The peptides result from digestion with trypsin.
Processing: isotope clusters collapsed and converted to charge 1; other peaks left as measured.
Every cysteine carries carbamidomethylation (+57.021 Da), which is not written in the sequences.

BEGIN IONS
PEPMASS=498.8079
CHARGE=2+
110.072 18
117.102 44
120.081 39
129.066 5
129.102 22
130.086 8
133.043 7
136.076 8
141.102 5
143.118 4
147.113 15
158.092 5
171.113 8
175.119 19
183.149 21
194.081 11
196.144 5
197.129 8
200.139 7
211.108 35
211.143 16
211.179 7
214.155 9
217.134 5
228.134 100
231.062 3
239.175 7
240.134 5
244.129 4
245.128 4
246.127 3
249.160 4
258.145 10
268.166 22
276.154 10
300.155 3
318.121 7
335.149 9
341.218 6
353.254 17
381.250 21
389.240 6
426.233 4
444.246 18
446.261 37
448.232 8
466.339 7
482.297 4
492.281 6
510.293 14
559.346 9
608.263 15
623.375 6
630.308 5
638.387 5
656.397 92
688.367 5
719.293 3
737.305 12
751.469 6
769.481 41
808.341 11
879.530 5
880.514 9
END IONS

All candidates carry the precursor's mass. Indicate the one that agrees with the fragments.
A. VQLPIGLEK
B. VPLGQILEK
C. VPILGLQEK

Which one? A, VQLPIGLEK. For the b and y ions, the match counts are 9 for A, 4 for B and 3 for C.

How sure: 99%
Peak labels: 147.113 y1, 276.154 y2, 389.240 y3, 446.261 y4, 559.346 y5, 656.397 y6, 769.481 y7, 228.134 b2, 341.218 b3, 129.102 y1-H2O, 130.086 y1-NH3, 258.145 y2-H2O, 638.387 y6-H2O, 751.469 y7-H2O, 879.530 y8-H2O, 880.514 y8-NH3, 211.108 b2-NH3, 200.139 a2, 143.118 int(IG-CO), 171.113 int(IG), 183.149 int(LP-CO), 211.143 int(LP), 268.166 int(PIG), 300.155 int(GLE), 381.250 int(LPIG), 510.293 int(PIGLE)